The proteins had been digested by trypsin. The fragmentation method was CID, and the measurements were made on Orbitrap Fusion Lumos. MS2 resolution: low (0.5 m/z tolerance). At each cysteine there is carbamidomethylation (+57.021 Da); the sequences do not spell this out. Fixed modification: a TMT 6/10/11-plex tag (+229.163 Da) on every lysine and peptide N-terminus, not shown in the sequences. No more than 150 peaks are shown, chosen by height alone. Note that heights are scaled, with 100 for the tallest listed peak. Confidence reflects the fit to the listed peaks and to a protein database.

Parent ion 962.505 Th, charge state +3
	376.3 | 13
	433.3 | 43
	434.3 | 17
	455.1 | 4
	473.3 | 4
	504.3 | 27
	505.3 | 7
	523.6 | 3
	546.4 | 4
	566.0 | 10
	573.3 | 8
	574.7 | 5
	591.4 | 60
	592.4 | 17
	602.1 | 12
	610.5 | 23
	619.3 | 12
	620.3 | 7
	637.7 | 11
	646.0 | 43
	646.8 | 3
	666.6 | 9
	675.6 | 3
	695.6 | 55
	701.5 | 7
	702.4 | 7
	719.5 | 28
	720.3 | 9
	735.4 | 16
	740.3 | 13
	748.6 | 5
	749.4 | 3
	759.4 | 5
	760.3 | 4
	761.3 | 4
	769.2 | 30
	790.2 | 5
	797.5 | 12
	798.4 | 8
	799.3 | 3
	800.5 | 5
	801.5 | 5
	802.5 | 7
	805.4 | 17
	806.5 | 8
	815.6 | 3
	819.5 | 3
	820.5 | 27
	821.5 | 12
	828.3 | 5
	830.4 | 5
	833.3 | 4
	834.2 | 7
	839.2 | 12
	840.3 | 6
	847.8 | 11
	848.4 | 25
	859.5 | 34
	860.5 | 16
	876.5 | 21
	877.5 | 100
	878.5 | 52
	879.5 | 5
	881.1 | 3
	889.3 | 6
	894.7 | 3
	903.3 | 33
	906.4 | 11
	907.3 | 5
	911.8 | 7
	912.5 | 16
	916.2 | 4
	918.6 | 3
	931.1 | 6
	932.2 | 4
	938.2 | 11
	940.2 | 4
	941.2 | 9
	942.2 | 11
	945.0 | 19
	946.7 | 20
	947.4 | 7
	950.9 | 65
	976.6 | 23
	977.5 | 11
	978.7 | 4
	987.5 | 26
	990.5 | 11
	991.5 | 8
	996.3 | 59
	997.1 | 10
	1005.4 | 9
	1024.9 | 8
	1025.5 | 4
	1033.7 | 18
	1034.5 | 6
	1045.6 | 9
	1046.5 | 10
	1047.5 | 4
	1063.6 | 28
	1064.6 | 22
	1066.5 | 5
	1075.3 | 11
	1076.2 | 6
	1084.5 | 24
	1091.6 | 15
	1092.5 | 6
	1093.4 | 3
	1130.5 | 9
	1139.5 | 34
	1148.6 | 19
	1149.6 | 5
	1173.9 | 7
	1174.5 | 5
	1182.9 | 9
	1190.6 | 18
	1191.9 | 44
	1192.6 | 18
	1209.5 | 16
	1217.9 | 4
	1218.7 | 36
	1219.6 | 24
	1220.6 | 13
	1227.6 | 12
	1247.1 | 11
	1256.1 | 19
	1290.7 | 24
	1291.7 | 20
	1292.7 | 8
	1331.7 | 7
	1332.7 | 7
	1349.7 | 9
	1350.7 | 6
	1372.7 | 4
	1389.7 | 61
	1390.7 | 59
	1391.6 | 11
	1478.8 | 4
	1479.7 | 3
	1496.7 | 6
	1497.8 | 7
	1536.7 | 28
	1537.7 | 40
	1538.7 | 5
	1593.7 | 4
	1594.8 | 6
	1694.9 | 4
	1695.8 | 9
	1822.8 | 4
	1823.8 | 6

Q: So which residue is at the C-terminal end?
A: Residue: lysine (K).

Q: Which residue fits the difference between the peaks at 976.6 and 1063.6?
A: A residue mass of 87.0, that of serine (S), matches the observed gap of 87.0.

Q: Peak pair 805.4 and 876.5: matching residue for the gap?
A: Delta = 71.1; match: alanine (A) (residue mass 71.0).

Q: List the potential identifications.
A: NFQWANTGAAVFGTQSVGTQSAGK [confident, 99%]

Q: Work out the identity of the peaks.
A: 376.3 -> y1; 433.3 -> y2; 434.3 -> y2+i; 473.3 -> b2-H2O; 504.3 -> y3; 505.3 -> y3+i; 573.3 -> y4-H2O; 591.4 -> y4; 592.4 -> y4+i; 619.3 -> b3; 646.0 -> b10(2+); 675.6 -> y12(2+); 695.6 -> b11(2+); 701.5 -> y5-H2O; 702.4 -> y5-NH3; 719.5 -> y5; 720.3 -> y5+i; 769.2 -> b12(2+); 797.5 -> b13(2+); 802.5 -> y6-H2O; 805.4 -> b4; 806.5 -> b4+i; 820.5 -> y6; 821.5 -> y6+i; 834.2 -> y15(2+); 839.2 -> b14-H2O(2+); 847.8 -> b14(2+); 859.5 -> b5-NH3 or y7-H2O; 876.5 -> b5; 877.5 -> y7; 878.5 -> y7+i; 903.3 -> b15-H2O(2+); 946.7 -> b16-H2O(2+); 976.6 -> y8; 977.5 -> y8+i; 990.5 -> b6; 991.5 -> b6+i; 1005.4 -> y19(2+) or b17(2+); 1033.7 -> b18(2+); 1045.6 -> y9-H2O; 1063.6 -> y9; 1064.6 -> y9+i; 1075.3 -> b19-H2O(2+); 1084.5 -> b19(2+); 1091.6 -> b7; 1092.5 -> b7+i; 1130.5 -> b8-H2O; 1148.6 -> b8; 1149.6 -> b8+i; 1191.9 -> b21(2+); 1290.7 -> b10; 1291.7 -> b10+i; 1332.7 -> y12-NH3; 1349.7 -> y12; 1350.7 -> y12+i; 1372.7 -> b11-NH3; 1389.7 -> b11; 1390.7 -> b11+i; 1478.8 -> y13-H2O; 1479.7 -> y13-H2O+i; 1496.7 -> y13; 1497.8 -> y13+i; 1536.7 -> b12; 1593.7 -> b13; 1694.9 -> b14